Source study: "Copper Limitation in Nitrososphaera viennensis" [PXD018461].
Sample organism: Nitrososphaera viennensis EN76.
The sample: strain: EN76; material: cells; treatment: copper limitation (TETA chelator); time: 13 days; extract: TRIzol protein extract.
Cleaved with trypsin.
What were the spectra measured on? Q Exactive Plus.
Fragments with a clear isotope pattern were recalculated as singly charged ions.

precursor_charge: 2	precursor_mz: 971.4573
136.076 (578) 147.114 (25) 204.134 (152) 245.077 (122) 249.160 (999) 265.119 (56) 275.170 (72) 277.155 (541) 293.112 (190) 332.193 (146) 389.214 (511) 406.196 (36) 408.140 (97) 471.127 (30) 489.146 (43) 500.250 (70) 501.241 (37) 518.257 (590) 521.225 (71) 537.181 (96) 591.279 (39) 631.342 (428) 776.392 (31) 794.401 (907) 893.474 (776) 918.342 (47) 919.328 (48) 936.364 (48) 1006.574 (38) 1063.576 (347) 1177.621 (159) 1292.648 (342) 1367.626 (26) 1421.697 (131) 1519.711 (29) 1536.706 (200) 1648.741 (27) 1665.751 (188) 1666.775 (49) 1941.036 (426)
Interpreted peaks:
136.076  immonium Y
147.114  y(1)
204.134  y(2)
245.077  internal-ED
249.160  a(2)
265.119  internal-YE-CO
275.170  y(3)
277.155  b(2)
293.112  internal-YE
332.193  y(4)
389.214  y(5)
406.196  b(3)
408.140  internal-YED
489.146  internal-EDED
500.250  y(6)-H2O
518.257  y(6)
521.225  b(4)
537.181  internal-YEDE
631.342  y(7)
776.392  y(8)-H2O
794.401  y(8)
893.474  y(9)
918.342  b(8)-H2O
919.328  b(8)-NH3
936.364  b(8)
1063.576  y(11)
1177.621  y(12)
1292.648  y(13)
1421.697  y(14)
1519.711  y(15)-NH3
1536.706  y(15)
1648.741  y(16)-NH3
1665.751  y(16)
Hits:
1. IYEDEDNGIVYIEGGAGK [secure]
Modifications: none
Molecular formula: C85H128N20O32
Calculated monoisotopic mass: 1940.9004 Da
Precursor error: -0.2 ppm
Matched intensity: 93%
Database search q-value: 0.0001
Source protein: Putative chaperonin Hsp60/Cpn60/TCP-1 (NVIE_014730, A0A060HGG3)
Measured neutral mass: 1940.900 Da